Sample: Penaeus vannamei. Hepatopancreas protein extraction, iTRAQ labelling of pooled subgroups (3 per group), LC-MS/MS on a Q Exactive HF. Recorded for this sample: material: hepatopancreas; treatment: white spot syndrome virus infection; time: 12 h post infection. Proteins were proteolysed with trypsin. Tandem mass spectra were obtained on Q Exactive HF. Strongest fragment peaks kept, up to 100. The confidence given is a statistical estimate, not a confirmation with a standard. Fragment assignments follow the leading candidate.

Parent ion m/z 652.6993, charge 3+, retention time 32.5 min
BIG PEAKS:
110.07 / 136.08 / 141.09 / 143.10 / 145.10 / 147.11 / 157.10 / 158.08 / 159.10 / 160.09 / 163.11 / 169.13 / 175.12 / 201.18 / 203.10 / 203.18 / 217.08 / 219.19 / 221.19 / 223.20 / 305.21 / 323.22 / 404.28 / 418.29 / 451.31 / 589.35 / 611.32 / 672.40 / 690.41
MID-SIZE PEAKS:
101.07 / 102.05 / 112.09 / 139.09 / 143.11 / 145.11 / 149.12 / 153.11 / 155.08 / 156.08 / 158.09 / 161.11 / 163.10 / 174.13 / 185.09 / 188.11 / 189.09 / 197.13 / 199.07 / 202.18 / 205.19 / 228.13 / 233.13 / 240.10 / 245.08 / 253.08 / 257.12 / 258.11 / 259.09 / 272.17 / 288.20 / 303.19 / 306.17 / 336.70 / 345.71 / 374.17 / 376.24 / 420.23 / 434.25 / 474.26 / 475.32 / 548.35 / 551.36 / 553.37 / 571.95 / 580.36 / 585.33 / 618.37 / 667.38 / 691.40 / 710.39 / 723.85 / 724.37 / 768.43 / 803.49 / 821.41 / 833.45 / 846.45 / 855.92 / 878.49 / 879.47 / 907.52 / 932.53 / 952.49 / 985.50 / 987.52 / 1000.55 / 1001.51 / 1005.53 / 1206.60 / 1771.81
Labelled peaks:
451.31: y1
580.36: y2
667.38: y3
768.43: y4
404.28: b1
475.32: b2
589.35: b3
690.41: b4
803.49: b5
932.53: b6
878.49: y5-H2O
879.47: y5-NH3
672.40: b4-H2O
101.07: immonium Q
102.05: immonium E
Ranking: {"(itraq8)-VANTLEQQTSEK(itraq8)": "confident, 99%"}
Formula: C69[13C]14H142N22[15N]2O29; Calculated monoisotopic mass: 1955.0785 Da; Error: -1.2 ppm; Intensity explained: 17%; Bonds covered: 10 of 11; Termini: one end was not made by the enzyme; Residues whose order the peaks leave open: none